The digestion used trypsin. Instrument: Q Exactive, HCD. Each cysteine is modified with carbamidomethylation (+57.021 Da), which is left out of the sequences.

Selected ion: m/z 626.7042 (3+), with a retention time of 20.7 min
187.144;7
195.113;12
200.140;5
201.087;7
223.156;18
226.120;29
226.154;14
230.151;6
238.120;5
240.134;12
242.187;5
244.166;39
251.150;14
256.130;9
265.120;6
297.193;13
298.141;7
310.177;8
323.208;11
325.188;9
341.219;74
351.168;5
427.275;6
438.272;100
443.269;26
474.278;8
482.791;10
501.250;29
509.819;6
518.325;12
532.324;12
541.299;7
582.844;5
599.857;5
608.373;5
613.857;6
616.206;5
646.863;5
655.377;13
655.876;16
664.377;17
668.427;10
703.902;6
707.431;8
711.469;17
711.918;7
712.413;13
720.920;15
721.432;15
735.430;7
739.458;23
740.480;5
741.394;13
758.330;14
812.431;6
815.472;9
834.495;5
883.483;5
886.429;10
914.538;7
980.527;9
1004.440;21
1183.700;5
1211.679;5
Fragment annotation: 244.17 -> y2 +PK, 341.22 -> y3 +P, 438.27 -> y4 +P, 815.47 -> y7 +YTI, 914.54 -> y8 +V, 230.15 -> b2 +TK, 443.27 -> b4 +GR, 668.43 -> b6 +PK, 739.46 -> b7 +A, 482.79 -> b9(2+) +PQ, 532.32 -> b10(2+) +V, 613.86 -> b11(2+) +Y, 664.38 -> b12(2+) +T, 720.92 -> b13(2+) +I, 226.15 -> y2-H2O, 323.21 -> y3-H2O, 474.28 -> b9-NH3(2+), 655.38 -> b12-H2O(2+), 655.88 -> b12-NH3(2+), 711.92 -> b13-H2O(2+), 712.41 -> b13-NH3(2+), 711.47 -> a7, 195.11 -> int. PP, 200.14 -> int. KA, 226.12 -> int. PQ, 265.12 -> int. YT, 297.19 -> int. PKA, 325.19 -> int. PQV
Top candidate: TKGRPKAPQVYTIPPPK
Confidence in the match: 0.99
Calculated mass: 1877.0887 Da
Precursor error: +1.1 ppm
Matched intensity: 63%
Bonds covered: 11 of 16
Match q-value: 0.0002
Stretches of unproven order: T1-K2, G3-R4, P5-K6, P8-Q9, P16-K17